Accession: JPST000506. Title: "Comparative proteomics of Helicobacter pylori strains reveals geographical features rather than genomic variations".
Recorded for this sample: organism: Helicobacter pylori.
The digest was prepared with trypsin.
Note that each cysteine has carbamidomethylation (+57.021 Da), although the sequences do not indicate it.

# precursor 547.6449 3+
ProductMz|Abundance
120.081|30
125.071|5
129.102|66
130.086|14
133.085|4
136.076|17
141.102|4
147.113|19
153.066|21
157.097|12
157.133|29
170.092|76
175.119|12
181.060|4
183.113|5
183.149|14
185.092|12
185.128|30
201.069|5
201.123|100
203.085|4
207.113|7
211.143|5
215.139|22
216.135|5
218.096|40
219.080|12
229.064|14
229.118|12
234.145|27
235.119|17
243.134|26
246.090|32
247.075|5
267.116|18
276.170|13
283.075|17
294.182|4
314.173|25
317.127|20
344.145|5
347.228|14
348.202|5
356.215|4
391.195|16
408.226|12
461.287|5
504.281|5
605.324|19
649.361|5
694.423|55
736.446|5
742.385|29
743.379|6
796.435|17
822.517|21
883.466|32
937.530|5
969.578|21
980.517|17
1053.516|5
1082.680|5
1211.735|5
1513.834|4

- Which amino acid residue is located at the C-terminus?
  K, lysine.

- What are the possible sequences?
  NMALELFKPHLLSK - 99%

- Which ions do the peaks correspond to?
  y1 (147.113), y2 (234.145), y3 (347.228), y6 (694.423), y7 (822.517), y8 (969.578), y9 (1082.680), b2 (246.090), b3 (317.127), y1-H2O (129.102), y1-NH3 (130.086), y2-H2O (216.135), b2-NH3 (229.064), a2 (218.096), int ALE (314.173), int PHL (348.202), int LEL (356.215), int PHLL (461.287), imm. F (120.081)